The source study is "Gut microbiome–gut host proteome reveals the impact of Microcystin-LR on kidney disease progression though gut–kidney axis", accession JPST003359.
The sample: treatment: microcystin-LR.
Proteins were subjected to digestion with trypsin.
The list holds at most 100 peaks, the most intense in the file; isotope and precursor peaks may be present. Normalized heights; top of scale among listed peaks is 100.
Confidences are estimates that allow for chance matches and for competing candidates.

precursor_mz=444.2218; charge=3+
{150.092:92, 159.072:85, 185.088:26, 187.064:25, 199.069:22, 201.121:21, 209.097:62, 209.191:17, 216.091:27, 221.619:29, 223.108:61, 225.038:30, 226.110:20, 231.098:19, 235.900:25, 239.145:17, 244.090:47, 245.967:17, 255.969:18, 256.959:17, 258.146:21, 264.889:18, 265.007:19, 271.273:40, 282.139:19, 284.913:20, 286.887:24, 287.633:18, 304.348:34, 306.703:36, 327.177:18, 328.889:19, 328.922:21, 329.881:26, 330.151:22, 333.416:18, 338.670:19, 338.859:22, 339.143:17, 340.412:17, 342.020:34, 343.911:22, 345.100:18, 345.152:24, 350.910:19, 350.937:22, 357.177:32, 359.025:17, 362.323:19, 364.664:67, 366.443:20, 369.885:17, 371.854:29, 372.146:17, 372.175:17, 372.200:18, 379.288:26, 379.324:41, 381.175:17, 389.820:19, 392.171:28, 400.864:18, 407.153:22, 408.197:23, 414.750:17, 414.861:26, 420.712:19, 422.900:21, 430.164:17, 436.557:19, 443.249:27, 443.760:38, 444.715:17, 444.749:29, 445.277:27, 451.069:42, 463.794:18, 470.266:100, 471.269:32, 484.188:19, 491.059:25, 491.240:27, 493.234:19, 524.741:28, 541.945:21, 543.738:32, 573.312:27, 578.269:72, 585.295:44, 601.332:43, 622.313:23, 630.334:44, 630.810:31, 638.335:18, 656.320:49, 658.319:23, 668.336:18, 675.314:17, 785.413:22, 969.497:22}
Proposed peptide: ADVRVDPSESQK, secure
Elemental formula: C54H91N17O22
Monoisotopic mass: 1329.6525 Da
Matched intensity: 16%
Bonds covered: 7 of 11
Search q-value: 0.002
Neutral mass: 1329.644 Da
Stretches of unproven order: V3-R4, V5-D6, S10-K12
What each peak is: y4 = 491.240 | y5 = 578.269 | y6 = 675.314 | y11^2+ = 630.334 | b2 = 187.064 | b4^2+ = 221.619 | b6 = 656.320 | b8^2+ = 420.712 | b9 = 969.497 | y6-NH3 = 658.319 | b6-H2O = 638.335 | a2 = 159.072 | a3 = 258.146